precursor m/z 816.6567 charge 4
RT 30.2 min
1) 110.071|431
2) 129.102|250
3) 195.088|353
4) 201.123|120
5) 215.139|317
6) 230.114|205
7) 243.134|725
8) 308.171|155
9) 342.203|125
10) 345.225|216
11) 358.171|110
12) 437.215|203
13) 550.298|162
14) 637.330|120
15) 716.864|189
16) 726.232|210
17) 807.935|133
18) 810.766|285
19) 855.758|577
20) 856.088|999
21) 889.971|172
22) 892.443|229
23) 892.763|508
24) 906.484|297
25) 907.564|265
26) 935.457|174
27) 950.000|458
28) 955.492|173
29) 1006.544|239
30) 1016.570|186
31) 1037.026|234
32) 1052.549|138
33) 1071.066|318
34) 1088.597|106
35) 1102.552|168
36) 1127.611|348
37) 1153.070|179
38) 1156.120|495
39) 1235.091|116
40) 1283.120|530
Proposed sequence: IEVTQQPYTMYMSQKEAAKADRFIQMR 0.90
PTMs: none | Calculated monoisotopic mass: 3262.5937 Da | From protein: Trypsin-like protein serine protease typically periplasmic contain C-terminal PDZ domain-like protein (Amuc_0670, B2UPX2) | Residues: 492-518 | Precursor neutral mass: 3262.598 Da | Residues the ladder does not order: I1-E2, T4-Q6, P7-Y8, S13-R27
Peak assignments:
889.971 y15++
955.492 y16++
637.330 y16+++
1037.026 y17++
1102.552 y18++
1153.070 y19++
1283.120 y21++
855.758 y21+++
243.134 b2
342.203 b3
215.139 a2
358.171 internal TQQ
856.088 y21+++ 13C

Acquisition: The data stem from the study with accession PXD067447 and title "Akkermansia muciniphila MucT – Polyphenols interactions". Sample organism: Akkermansia muciniphila ATCC BAA-835. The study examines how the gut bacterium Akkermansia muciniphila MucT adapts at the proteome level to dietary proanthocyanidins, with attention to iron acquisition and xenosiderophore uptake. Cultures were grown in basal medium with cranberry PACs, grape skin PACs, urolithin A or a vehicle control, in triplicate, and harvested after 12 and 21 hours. The enzyme used for digestion was trypsin. Which instrument and fragmentation? Orbitrap Exploris 480 and HCD.